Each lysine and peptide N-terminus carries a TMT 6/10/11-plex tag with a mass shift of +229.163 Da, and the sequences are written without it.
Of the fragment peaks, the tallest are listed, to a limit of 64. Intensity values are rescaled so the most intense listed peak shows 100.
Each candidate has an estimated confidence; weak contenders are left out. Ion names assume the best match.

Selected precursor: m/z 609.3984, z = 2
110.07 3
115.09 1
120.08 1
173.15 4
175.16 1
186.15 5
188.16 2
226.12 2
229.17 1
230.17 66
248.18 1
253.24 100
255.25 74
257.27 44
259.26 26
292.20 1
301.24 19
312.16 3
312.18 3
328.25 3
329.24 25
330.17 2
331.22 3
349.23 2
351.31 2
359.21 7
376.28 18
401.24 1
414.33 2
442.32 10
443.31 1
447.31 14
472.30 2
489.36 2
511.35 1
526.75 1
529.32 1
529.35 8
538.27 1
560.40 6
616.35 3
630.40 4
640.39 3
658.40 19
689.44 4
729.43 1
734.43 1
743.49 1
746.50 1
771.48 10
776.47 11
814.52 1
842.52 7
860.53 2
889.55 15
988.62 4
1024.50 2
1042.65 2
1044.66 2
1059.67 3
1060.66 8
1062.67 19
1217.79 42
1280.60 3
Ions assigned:
  376.28 y1 +K
  447.31 y2 +A
  560.40 y3 +L
  689.44 y4 +E
  889.55 y6 +VT
  329.24 b1 +V
  529.35 b3 +VT
  658.40 b4 +E
  771.48 b5 +L
  842.52 b6 +A
  511.35 b3-H2O
  640.39 b4-H2O
  301.24 a1
  630.40 a4
  743.49 a5
  814.52 a6
  1217.79 precursor
  312.16 int VTE-H2O
  330.17 int VTE
  230.17 whole tag
What it could be:
  VVTELAK [95%]
Modifications: only the fixed ones; Formula: C50[13C]8H102N10[15N]2O15; Explained intensity: 42%; Bond coverage: 5 of 6; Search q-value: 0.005; Measured neutral mass: 1216.782 Da

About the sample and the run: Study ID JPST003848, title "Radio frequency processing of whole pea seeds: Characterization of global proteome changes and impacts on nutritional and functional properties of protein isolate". The sample was taken from Lathyrus oleraceus subsp. oleraceus. Proteolytic enzyme: trypsin. MS/MS acquired on Q Exactive.